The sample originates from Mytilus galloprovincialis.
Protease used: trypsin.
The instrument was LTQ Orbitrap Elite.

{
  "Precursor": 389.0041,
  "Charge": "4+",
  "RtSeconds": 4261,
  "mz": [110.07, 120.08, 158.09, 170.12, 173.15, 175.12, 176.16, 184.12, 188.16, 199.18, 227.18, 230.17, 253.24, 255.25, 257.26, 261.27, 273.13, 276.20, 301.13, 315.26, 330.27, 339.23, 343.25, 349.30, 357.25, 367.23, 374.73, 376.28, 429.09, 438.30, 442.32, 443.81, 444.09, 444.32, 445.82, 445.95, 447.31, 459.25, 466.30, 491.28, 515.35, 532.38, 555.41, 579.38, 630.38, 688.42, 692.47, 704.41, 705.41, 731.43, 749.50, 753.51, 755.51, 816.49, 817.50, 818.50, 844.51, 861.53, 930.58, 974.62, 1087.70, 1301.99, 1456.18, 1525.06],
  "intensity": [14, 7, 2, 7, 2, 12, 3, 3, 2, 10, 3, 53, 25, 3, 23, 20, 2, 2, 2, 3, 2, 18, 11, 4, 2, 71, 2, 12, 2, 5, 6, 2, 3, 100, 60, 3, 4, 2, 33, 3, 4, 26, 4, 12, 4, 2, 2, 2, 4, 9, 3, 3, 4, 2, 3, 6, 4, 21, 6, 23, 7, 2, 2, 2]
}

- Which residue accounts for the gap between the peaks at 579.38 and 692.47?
  The gap comes to 113.09. The residue that fits is leucine or isoleucine (L/I), residue mass 113.08.

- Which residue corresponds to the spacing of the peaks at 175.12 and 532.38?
  Measured gap 357.26 versus residue mass 357.26: a match to lysine (K) with a TMT 6/10/11-plex tag.

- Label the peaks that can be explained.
  175.12 = y1+, 532.38 = y2+, 374.73 = y4++, 861.53 = y5+, 974.62 = y6+, 1087.70 = y7+, 367.23 = b1+, 184.12 = b1++, 466.30 = b2+, 579.38 = b3+, 692.47 = b4+, 158.09 = y1-NH3+, 515.35 = y2-NH3+, 630.38 = y3-NH3+, 731.43 = y4-NH3+, 844.51 = y5-NH3+, 339.23 = a1+, 438.30 = a2+, 110.07 = imm H, 230.17 = tag ion

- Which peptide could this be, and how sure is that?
  (tmt)-HVLIITDK(tmt)R - 99%

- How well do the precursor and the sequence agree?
  The calculated m/z equals 389.0039; accordingly, the error equals +0.4 ppm.

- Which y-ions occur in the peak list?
  y1, y2, y4, y5, y6 and y7.

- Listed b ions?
  b1, b2, b3 and b4.

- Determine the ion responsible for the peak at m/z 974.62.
  The signal at m/z 974.62 is annotated y6+: the last 6 residues (IITDKR), charge 1+.